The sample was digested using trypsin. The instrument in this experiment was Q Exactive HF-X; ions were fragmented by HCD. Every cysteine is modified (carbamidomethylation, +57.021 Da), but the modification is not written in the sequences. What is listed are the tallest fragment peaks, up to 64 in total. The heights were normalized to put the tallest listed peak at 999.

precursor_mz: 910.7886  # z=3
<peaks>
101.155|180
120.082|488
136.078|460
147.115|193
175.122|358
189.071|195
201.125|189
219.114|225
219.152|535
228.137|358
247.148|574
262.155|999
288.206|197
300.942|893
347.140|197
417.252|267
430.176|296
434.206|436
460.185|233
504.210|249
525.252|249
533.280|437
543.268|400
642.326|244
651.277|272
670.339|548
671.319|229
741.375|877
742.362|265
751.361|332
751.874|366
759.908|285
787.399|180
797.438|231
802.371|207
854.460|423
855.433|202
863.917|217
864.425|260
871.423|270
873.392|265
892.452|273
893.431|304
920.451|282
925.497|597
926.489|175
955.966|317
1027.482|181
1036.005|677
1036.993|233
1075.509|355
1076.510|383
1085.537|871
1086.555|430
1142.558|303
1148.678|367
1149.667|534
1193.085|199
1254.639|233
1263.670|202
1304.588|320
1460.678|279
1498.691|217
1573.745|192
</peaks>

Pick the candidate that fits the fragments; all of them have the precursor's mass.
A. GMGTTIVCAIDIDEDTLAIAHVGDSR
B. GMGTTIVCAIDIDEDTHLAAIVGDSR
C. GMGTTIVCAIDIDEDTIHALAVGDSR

Choose A, GMGTTIVCAIDIDEDTLAIAHVGDSR. Matching the b and y ions to the spectrum gives 16 for A, 12 for B and 13 for C.

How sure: almost certain
Identified fragments: {"175.122": "y1", "189.071": "b2", "262.155": "y2", "347.140": "b4", "430.176": "b5-H2O", "434.206": "y4", "533.280": "y5", "543.268": "b6-H2O", "642.326": "b7-H2O", "670.339": "y6", "741.375": "y7", "802.371": "b8-H2O", "854.460": "y8", "863.917": "y16 2+", "864.425": "y16 2+ isotope", "873.392": "b9-H2O", "920.451": "y17 2+", "925.497": "y9", "955.966": "y18 2+", "1027.482": "y19-NH3 2+", "1036.005": "y19 2+", "1076.510": "y20-H2O 2+", "1085.537": "y20 2+", "1254.639": "y12", "1498.691": "y14"}